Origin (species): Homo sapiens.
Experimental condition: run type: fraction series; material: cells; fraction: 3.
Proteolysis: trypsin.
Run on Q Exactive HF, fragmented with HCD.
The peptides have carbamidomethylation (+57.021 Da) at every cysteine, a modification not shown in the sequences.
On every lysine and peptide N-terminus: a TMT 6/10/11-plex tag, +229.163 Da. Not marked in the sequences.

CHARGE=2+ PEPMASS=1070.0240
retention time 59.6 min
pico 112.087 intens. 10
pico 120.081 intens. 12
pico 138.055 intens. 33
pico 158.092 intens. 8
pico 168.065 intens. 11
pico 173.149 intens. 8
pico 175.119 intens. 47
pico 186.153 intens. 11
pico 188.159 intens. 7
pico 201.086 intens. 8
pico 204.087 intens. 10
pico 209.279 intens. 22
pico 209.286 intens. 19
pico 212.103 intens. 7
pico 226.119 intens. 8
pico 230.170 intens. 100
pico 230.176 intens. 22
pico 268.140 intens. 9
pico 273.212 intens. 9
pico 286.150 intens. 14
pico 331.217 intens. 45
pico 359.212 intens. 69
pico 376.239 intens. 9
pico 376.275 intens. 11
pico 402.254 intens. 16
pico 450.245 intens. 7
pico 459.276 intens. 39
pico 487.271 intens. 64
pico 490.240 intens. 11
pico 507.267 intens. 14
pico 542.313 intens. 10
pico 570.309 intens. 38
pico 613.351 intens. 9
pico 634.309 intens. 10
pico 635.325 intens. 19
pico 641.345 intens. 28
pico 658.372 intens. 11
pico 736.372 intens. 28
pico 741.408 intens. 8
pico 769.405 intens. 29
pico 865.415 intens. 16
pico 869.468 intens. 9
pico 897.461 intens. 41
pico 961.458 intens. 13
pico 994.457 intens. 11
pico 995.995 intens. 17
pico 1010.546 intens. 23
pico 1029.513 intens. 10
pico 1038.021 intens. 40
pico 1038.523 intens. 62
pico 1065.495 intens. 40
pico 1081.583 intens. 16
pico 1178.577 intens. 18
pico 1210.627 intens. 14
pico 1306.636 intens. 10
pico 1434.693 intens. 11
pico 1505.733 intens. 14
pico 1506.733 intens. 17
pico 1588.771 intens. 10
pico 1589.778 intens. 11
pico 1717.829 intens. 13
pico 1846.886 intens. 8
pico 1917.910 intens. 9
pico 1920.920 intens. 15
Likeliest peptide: EQM(+15.99)AQQLAEETQGFQR
Chance of being right: 99%
Close rivals: none in contention
Chemical formula: C86[13C]4H144N25[15N]O32S | Monoisotopic mass: 2138.0265 Da | Bonds covered: 14 of 15 | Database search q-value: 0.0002 | Species: Homo sapiens | Order not shown by the fragments: F14-Q15
Assignments:
112.087 imm R-NH3
120.081 imm F
158.092 y1-NH3
175.119 y1
201.086 int. AE
230.170 intact tag
286.150 y2-NH3
331.217 a1
359.212 b1
450.245 y3
459.276 a2
487.271 b2
490.240 y4-NH3
507.267 y4
570.309 b3-CH4SO
634.309 b3
635.325 y5
641.345 b4-CH4SO
736.372 y6
769.405 b5-CH4SO
865.415 y7
897.461 b6-CH4SO
961.458 b6
994.457 y8
1010.546 b7-CH4SO
1038.021 precursor-CH4SO++
1038.523 precursor-CH4SO++ 13C
1065.495 y9
1081.583 b8-CH4SO
1178.577 y10
1210.627 b9-CH4SO
1306.636 y11
1434.693 y12
1505.733 y13
1506.733 y13 13C
1588.771 y14-CH4SO
1589.778 y14-CH4SO 13C